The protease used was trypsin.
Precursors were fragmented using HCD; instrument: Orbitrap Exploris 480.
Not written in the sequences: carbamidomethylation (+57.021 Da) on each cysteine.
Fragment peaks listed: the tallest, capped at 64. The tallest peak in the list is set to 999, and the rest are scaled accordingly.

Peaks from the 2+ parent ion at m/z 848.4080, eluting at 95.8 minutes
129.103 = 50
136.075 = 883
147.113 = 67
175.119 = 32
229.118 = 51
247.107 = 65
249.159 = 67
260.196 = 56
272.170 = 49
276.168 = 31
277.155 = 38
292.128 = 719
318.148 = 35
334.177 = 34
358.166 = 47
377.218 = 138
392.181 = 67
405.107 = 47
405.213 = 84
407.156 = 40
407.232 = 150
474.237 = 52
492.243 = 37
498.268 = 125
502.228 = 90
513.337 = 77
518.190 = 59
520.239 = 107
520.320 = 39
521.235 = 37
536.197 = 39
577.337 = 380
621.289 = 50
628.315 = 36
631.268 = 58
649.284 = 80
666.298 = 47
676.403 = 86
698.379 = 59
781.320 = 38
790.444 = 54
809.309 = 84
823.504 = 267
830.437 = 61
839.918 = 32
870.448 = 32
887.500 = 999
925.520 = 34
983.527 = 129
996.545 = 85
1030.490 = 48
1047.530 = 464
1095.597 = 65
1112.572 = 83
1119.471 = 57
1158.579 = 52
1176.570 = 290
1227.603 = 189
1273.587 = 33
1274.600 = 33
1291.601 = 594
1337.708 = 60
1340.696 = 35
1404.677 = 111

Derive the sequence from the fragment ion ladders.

The precursor's neutral mass is 1694.801 Da, given m/z 848.4080 and charge 2+.

y ladder (C-terminus first), start = water + proton (19.018):
y1 147.113: +128.095 = K
y2 260.196: +113.083 = L/I
y3 407.232: +147.036 = M(+15.99)
y4 520.320: +113.088 = L/I
y5 577.337: +57.017 = G
y6 676.403: +99.066 = V
y7 790.444: +114.041 = N
y8 887.500: +97.056 = P
y9 1047.530: +160.030 = C(+57.02)
y10 1176.570: +129.040 = E
y11 1291.601: +115.031 = D
y12 1404.677: +113.076 = L/I
Gap from the last y ion to MH+: 291.13 = a gap, perhaps Q + Y

b series, read from the N-terminus, beginning at a proton (1.007):
b 292.128: +291.121 = a gap, perhaps Q + Y
b 405.213: +113.085 = L/I
b 520.239: +115.026 = D
b 649.284: +129.045 = E
b 809.309: +160.025 = C(+57.02)
b 1119.471: +310.162 = a gap, not read here

From these steps alone: <291.121>LDECPNVGLM[Oxidation]LK. L stands for leucine or isoleucine, which have the same mass.

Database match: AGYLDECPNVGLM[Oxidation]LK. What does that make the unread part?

291.121: AGY, 291.122 by calculation
Peptide mass: 1694.801 Da (calculated).

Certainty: 99%
Peak annotations:
- y8, 887.500
- Imm-Y, 136.075
- b3, 292.128
- y11, 1291.601
- y9, 1047.530
- y5, 577.337
- y10, 1176.570
- y8-CH4SO, 823.504
- y11-CH4SO, 1227.603
- y3, 407.232
- a4, 377.218
- y9-CH4SO, 983.527
- y12, 1404.677
- b5, 520.239
- b5-H2O, 502.228
- y6, 676.403
- b4, 405.213
- b7, 809.309
- y10-CH4SO, 1112.572
- b6, 649.284
- y5-CH4SO, 513.337
- internal YLD, 392.181
- y1, 147.113
- internal YL-CO, 249.159
- internal LDEC, 518.190
- b6-H2O, 631.268
- b10, 1119.471
- y2, 260.196
- y7, 790.444
- internal LD, 229.118
- a6, 621.289
- y1-H2O, 129.103
- internal DEC, 405.107
- y4, 520.320
- a7, 781.320
- internal YL, 277.155
- a5, 492.243
- internal PNVGLM[Oxidation], 628.315
- internal GLM[Oxidation], 318.148
- internal GYL, 334.177
- y11-H2O M+1, 1274.600
- y11-H2O, 1273.587